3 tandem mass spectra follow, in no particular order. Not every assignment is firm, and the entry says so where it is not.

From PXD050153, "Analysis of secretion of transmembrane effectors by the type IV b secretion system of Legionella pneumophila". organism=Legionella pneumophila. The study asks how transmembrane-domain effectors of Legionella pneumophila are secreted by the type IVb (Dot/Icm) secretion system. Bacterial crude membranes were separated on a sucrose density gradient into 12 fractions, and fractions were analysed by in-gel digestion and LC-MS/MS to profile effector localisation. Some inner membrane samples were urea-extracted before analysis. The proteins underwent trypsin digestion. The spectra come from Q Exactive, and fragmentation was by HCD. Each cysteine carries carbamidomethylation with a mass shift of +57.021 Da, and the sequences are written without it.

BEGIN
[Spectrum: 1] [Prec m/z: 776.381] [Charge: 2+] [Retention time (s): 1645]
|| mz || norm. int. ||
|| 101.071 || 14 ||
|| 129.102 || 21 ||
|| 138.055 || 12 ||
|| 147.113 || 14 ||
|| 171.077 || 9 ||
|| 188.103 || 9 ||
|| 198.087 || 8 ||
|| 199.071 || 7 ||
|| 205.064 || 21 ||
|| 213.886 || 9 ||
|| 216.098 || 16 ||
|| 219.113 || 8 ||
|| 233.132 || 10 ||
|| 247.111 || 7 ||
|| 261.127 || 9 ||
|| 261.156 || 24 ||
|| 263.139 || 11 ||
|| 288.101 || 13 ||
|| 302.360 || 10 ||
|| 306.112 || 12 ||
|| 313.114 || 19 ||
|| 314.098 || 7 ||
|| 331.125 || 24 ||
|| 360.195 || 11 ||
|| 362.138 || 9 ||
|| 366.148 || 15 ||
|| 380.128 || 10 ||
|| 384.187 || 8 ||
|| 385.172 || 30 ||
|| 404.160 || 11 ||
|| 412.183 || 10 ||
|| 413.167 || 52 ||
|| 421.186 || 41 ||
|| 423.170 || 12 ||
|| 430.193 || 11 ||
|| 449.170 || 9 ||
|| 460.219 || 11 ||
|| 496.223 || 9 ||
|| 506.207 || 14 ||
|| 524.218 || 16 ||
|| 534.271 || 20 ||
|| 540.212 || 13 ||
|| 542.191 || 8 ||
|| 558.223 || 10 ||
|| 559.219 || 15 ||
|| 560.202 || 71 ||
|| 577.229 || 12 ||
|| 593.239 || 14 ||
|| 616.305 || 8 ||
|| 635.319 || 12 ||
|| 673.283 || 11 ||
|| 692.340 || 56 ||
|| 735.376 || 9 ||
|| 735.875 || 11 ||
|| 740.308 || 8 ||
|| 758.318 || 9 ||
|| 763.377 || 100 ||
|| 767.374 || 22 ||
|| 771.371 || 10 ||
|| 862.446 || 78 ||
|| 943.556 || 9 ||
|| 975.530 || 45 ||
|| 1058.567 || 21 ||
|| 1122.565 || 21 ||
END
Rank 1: QSDVM[Oxidation]IVAGTLCNK - 99%
Matched intensity: 72% | Backbone bonds with an ion: 12 of 13
Annotation:
101.071 → a(1)
129.102 → y(1)-H2O
147.113 → y(1)
188.103 → a(2)
198.087 → b(2)-H2O
199.071 → b(2)-NH3
216.098 → b(2)
233.132 → int. M[Oxidation]I-CO
247.111 → int. VM[Oxidation]
261.127 → int. M[Oxidation]I
261.156 → y(2)
313.114 → b(3)-H2O
314.098 → b(3)-NH3
331.125 → b(3)
360.195 → int. VM[Oxidation]I
362.138 → int. DVM[Oxidation]
404.160 → y(3)-NH3
412.183 → b(4)-H2O
413.167 → b(4)-NH3
421.186 → y(3)
430.193 → b(4)
449.170 → int. SDVM[Oxidation]
534.271 → y(4)
559.219 → b(5)-H2O
560.202 → b(5)-NH3
577.229 → b(5)
635.319 → y(5)
673.283 → b(6)-NH3
692.340 → y(6)
763.377 → y(7)
767.374 → p-H2O^2
771.371 → b(7)-H2O
862.446 → y(8)
975.530 → y(9)
1058.567 → y(10)-CH4SO
1122.565 → y(10)

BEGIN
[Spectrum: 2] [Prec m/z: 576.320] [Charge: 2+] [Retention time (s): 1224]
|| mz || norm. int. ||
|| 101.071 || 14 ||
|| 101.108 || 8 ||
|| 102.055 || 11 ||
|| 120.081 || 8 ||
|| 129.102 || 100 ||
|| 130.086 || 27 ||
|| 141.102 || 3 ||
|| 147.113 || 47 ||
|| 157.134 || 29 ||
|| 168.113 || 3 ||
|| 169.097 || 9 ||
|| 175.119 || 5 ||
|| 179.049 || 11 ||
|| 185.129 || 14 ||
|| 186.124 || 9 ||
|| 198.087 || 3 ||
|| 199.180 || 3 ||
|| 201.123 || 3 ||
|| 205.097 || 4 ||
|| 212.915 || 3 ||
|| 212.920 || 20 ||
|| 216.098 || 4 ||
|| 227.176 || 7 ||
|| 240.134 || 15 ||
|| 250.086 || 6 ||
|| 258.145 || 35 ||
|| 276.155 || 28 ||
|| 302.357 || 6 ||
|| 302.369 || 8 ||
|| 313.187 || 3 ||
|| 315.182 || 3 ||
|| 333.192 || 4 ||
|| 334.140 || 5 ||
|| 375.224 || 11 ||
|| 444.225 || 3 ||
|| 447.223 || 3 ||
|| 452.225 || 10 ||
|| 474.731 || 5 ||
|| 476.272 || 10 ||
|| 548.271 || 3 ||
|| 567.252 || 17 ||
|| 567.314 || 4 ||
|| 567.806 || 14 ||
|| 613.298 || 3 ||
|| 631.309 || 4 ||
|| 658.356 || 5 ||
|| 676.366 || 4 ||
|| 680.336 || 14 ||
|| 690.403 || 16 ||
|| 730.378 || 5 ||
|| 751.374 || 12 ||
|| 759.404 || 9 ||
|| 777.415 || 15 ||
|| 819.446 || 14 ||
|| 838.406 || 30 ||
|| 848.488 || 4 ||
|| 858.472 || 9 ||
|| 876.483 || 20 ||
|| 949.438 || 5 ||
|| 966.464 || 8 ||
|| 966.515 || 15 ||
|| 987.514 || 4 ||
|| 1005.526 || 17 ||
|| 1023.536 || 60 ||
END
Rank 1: KGFELTTVEK - 99%
Matched intensity: 67% | Backbone bonds with an ion: 8 of 9
Annotation:
101.108 → a(1)
102.055 → E immonium
120.081 → F immonium
129.102 → y(1)-H2O
130.086 → y(1)-NH3
147.113 → y(1)
168.113 → b(2)-H2O
169.097 → b(2)-NH3
186.124 → b(2)
201.123 → int. TV
205.097 → int. GF
258.145 → y(2)-H2O
276.155 → y(2)
315.182 → b(3)-H2O
333.192 → b(3)
334.140 → int. GFE
375.224 → y(3)
444.225 → b(4)-H2O
447.223 → int. GFEL
476.272 → y(4)
567.314 → p-H2O^2
567.806 → p-NH3^2
658.356 → b(6)-H2O
676.366 → b(6)
690.403 → y(6)
759.404 → b(7)-H2O
777.415 → b(7)
819.446 → y(7)
848.488 → a(8)
858.472 → b(8)-H2O
876.483 → b(8)
966.515 → y(8)
987.514 → b(9)-H2O
1005.526 → b(9)
1023.536 → y(9)

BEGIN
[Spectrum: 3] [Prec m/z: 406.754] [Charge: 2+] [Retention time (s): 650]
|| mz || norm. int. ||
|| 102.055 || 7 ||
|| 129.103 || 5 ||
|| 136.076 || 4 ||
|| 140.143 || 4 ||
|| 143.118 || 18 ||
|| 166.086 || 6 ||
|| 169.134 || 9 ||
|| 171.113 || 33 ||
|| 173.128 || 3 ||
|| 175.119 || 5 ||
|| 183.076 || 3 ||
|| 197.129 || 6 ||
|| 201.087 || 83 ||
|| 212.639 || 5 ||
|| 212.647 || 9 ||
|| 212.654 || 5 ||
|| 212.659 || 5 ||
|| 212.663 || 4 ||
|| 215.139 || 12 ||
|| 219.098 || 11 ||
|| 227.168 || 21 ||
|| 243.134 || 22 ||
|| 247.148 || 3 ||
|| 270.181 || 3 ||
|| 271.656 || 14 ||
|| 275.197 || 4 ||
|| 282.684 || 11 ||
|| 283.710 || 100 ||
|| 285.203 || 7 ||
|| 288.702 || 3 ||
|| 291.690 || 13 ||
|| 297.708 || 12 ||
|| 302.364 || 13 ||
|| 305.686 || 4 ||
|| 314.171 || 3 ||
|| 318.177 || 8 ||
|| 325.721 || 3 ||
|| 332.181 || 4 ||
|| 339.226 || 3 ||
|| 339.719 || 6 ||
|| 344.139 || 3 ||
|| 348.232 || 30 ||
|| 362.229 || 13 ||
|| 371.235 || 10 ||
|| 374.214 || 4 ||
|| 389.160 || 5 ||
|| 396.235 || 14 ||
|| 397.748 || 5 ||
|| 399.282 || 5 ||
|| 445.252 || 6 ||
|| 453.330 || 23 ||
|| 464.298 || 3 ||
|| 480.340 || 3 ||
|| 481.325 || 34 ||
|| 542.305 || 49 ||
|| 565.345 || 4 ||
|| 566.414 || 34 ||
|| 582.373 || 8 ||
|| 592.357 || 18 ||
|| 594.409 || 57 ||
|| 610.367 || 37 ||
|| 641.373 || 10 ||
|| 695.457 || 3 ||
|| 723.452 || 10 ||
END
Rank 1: RKPVLEA - 80%
Annotation:
102.055 → E immonium
201.087 → y(2)-H2O
219.098 → y(2)
285.203 → b(2)
288.702 → b(5)-H2O^2
297.708 → b(5)^2
314.171 → y(3)-H2O
332.181 → y(3)
362.229 → b(6)^2
397.748 → p-H2O^2
453.330 → a(4)
464.298 → b(4)-NH3
481.325 → b(4)
566.414 → a(5)
594.409 → b(5)
695.457 → a(6)
723.452 → b(6)